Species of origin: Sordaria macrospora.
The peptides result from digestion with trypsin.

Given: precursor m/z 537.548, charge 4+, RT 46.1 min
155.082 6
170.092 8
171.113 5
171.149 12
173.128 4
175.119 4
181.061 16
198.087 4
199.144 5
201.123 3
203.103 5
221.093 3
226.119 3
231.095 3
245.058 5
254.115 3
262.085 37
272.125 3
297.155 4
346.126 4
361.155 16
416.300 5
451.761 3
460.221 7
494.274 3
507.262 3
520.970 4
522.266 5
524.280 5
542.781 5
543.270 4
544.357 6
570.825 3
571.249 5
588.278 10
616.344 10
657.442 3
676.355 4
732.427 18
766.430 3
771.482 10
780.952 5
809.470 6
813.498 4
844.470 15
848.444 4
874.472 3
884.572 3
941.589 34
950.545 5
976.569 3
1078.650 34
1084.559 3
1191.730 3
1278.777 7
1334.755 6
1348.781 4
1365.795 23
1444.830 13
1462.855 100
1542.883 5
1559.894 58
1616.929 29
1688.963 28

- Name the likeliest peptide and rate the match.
  NM[+15.9949]VVAGPPSSLHGLNLQLRK, 99%

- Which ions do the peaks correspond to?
  155.082 internal GP, 171.113 internal VA, 171.149 internal VV-CO, 173.128 internal SL-CO, 198.087 b2-CH4SO+, 199.144 internal VV, 201.123 internal SL, 226.119 internal AGP, 245.058 b2-NH3+, 254.115 internal PSS-H2O, 262.085 b2+, 272.125 internal PSS, 297.155 b3-CH4SO+, 361.155 b3+, 416.300 y3+, 460.221 b4+, 522.266 internal PSSLH, 524.280 b6-CH4SO+, 544.357 y4+, 571.249 b6-NH3+, 588.278 b6+, 657.442 y5+, 771.482 y6+, 844.470 y16++, 884.572 y7+, 941.589 y8+, 1078.650 y9+, 1191.730 y10+, 1278.777 y11+, 1348.781 y12-NH3+, 1365.795 y12+, 1444.830 y13-H2O+, 1462.855 y13+, 1542.883 y14-NH3+, 1559.894 y14+, 1616.929 y15+

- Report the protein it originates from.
  Fatty acid synthase subunit beta (SMACR_00840, A0A8S8ZKQ6), residues 388 to 407.